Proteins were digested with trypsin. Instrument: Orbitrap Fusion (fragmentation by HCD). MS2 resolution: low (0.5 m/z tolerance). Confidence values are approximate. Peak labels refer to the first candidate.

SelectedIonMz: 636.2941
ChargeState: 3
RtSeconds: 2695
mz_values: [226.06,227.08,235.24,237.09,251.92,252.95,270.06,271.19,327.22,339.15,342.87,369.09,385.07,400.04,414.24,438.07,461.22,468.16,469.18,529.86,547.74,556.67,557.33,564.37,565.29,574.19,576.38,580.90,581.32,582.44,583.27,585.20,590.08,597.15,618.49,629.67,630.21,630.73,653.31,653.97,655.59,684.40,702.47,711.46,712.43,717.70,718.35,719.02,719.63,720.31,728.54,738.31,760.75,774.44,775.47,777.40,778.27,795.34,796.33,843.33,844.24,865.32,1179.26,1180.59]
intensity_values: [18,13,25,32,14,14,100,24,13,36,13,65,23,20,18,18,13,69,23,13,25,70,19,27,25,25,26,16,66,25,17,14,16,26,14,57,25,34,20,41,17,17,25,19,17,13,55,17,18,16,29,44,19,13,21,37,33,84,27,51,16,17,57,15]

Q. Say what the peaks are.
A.
y2+	270.06
y3+	369.09
y4+	468.16
y5+	581.32
y6+	728.54
y7+	843.33
y10++	556.67
y11++	585.20
b3+	339.15
b7+	738.31
b8+	795.34
b12+	1179.26
b12++	590.08
b8-H2O+	777.40
b5+ or y5-NH3+	564.37
b14-H2O++ or y6-NH3+	711.46
b14++ or b7-H2O+	720.31
y4+ isotope	469.18
y5+ isotope	582.44
b8+ isotope	796.33
y7+ isotope	844.24

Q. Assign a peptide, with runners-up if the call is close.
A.
  NSHPQSSGPGDDFLVVHN - 0.99

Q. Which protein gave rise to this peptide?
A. Glutamine--fructose-6-phosphate aminotransferase [isomerizing] 1 (GFAT1, Q9LIP9), residues 103 to 120.

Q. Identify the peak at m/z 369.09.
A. m/z 369.09 is y3+: the last 3 residues (VHN), charge 1+.

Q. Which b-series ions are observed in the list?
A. b3, b7, b8 and b12.